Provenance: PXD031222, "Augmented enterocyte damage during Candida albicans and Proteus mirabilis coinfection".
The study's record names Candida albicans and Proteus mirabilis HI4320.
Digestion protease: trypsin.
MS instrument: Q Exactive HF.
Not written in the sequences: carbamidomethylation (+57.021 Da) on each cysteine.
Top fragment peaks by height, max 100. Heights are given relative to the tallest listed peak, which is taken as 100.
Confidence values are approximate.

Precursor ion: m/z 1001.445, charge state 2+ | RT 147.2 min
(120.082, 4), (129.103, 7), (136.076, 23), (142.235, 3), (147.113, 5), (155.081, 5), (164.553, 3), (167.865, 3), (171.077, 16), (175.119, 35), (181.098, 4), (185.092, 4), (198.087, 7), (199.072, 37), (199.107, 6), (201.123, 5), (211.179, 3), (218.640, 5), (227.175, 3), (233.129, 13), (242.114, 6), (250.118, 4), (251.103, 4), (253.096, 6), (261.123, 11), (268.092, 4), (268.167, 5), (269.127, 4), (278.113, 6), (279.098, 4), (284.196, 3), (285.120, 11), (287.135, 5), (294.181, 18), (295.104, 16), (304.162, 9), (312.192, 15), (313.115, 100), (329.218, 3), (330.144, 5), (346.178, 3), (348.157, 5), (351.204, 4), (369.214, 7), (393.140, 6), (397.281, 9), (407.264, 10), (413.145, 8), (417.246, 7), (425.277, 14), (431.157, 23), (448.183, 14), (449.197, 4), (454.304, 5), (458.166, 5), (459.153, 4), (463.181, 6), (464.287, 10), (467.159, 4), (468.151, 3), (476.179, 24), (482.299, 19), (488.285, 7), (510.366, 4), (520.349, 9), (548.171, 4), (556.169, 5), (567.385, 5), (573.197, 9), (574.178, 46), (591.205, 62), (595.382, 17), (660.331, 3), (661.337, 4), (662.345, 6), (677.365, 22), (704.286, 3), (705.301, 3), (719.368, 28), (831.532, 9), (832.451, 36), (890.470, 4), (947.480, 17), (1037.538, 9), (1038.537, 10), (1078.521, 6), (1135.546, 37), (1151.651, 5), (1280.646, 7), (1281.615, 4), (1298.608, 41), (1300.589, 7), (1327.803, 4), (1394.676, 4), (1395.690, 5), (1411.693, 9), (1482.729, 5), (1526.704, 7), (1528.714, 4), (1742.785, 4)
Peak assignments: y1 +R = 175.119; y2 +E = 304.162; y3 +I = 417.246; y4 +A = 488.285; y6 +SS = 662.345; y7 +G = 719.368; y8 +I = 832.451; y9 +D = 947.480; y10 +M = 1078.521; y11 +G = 1135.546; y12 +Y = 1298.608; y13 +I = 1411.693; y14 +D = 1526.704; b2 +[Delta:H(2)C(2)]-DG = 199.072; b3 +N = 313.115; b4 +Y = 476.179; b5 +D = 591.205; b6 +I = 704.286; y2-NH3 = 287.135; y13-NH3 = 1394.676; b3-H2O = 295.104; b4-H2O = 458.166; b4-NH3 = 459.153; b5-H2O = 573.197; b5-NH3 = 574.178; a2 = 171.077; a3 = 285.120; a4 = 448.183; int(NY-CO) = 250.118; int(YD-CO) = 251.103; int(NY) = 278.113; int(YD) = 279.098; int(NYD) = 393.140; int(YGMD) = 467.159; immonium Y = 136.076; y13-NH3 13C = 1395.690
Top hit: [Delta:H(2)C(2)]-DGNYDIYGMDIGSSAIER - moderate, 80%; else another sequence or form - very low, 20%